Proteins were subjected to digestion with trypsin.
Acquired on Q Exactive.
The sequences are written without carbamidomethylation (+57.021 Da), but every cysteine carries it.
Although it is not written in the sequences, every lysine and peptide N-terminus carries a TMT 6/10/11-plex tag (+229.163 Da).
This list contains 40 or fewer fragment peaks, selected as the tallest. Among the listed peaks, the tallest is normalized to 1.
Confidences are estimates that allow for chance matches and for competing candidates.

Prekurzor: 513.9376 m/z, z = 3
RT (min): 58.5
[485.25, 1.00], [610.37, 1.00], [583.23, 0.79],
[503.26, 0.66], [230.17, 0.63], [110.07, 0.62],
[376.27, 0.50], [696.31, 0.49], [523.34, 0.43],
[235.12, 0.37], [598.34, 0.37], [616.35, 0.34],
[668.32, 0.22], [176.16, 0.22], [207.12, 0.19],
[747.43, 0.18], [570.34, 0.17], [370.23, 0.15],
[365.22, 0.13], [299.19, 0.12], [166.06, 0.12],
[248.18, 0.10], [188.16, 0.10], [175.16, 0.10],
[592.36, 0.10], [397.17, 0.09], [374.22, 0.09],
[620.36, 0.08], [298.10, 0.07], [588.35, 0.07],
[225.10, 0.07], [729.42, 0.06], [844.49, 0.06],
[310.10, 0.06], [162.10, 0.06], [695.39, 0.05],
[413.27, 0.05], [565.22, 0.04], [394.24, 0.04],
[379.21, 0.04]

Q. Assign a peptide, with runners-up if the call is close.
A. S(+79.97)ADLPHSFK
Confidence: firm, 99%

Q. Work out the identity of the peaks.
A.
- 485.25: b(3)-H3PO4
- 610.37: y(3)
- 583.23: b(3)
- 230.17: whole tag
- 110.07: H immonium
- 376.27: y(1)
- 696.31: b(4)
- 523.34: y(2)
- 235.12: internal PH
- 598.34: b(4)-H3PO4
- 668.32: a(4)
- 207.12: internal PH-CO
- 747.43: y(4)
- 370.23: b(2)-H3PO4
- 365.22: y(4)-H2O^2
- 592.36: y(3)-H2O
- 397.17: b(1)
- 374.22: y(4)^2
- 225.10: internal HS
- 729.42: y(4)-H2O
- 844.49: y(5)
- 695.39: b(5)-H3PO4
- 565.22: b(3)-H2O

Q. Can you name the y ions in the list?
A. y1, y2, y3, y4 and y5.